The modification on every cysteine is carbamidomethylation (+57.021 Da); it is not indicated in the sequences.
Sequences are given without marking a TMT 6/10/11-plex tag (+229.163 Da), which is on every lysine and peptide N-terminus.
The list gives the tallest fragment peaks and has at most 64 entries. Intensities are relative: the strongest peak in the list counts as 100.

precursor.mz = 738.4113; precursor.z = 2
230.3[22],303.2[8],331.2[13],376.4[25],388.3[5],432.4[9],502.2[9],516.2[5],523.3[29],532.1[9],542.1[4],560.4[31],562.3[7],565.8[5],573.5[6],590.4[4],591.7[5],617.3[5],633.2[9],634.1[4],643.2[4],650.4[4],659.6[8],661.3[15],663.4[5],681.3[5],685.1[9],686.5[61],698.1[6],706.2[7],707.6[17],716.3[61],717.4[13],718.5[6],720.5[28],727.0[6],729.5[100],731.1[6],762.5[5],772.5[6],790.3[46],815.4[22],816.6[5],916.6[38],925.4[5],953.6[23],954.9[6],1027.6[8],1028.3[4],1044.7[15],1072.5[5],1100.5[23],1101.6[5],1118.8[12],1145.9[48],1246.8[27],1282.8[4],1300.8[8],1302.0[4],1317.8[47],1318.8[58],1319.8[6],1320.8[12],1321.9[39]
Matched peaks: prec-H2O^2+ at 729.5, y3 at 686.5, y7 at 1145.9, b5 at 790.3, y5 at 916.6, b3 at 560.4, y2 at 523.3, y1 at 376.4, b6 at 953.6, b7 at 1100.5, y4 at 815.4, y6 at 1044.7, b4 at 661.3, b1 at 331.2, b2 at 432.4, y6-NH3 at 1027.6, a1 at 303.2, b5-H2O at 772.5, y7^2+ at 573.5, a5 at 762.5, y4 isotope at 816.6, b7 isotope at 1101.6, a7 at 1072.5, a6 at 925.4
Match: TTQTEYFK
Reliability: 99%
Other candidates: none found
Modifications: only the fixed ones
Chemical formula: C62[13C]8H108N12[15N]2O20
Error: +0.5 ppm
Explained intensity: 52%
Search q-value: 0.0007
Protein: Serine/threonine-protein kinase CTR1 (PAPYR_4122, A0ABQ8UKI7)
Protein's organism: Paratrimastix pyriformis
Order taken from the database: none

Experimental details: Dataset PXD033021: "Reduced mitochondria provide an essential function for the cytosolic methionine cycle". Sample origin: Paratrimastix pyriformis. The protein sample was treated with trypsin for digestion. Fragmentation: CID; instrument: Orbitrap Fusion. Fragment m/z values are accurate only to about 0.5.